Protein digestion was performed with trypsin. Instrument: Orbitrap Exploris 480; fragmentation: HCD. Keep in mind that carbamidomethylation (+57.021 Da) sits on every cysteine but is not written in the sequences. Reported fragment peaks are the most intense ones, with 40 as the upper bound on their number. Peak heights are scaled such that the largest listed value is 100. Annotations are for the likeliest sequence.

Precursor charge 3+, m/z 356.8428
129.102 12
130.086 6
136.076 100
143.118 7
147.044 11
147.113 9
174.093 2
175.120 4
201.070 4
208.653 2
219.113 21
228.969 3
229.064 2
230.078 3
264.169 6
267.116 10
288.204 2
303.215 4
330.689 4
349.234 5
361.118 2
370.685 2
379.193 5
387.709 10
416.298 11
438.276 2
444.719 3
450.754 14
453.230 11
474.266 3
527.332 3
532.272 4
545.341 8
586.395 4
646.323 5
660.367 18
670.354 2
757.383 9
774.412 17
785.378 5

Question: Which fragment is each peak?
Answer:
129.102,y1-H2O+
130.086,y1-NH3+
136.076,imm Y
147.113,y1+
208.653,y3++
230.078,internal ND
264.169,y4-H2O++
267.116,a2+
303.215,y2+
330.689,y5++
361.118,internal MND
379.193,y6-NH3++
387.709,y6++
416.298,y3+
444.719,y7-NH3++
453.230,y7++
527.332,y4-H2O+
545.341,y4+
660.367,y5+
757.383,y6-NH3+
774.412,y6+

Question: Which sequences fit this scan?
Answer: YMNDEIRK
Confidence: very high

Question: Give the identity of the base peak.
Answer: What appears at m/z 136.076 is imm Y, namely the immonium ion of tyrosine.

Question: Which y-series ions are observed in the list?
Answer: y1, y2, y3, y4, y5, y6 and y7.

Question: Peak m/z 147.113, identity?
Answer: m/z: 147.113 | Ion: y1+ | Description: the last residue (K), charge 1+

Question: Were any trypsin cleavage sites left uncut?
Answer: Yes; the enzyme missed 1, after R7.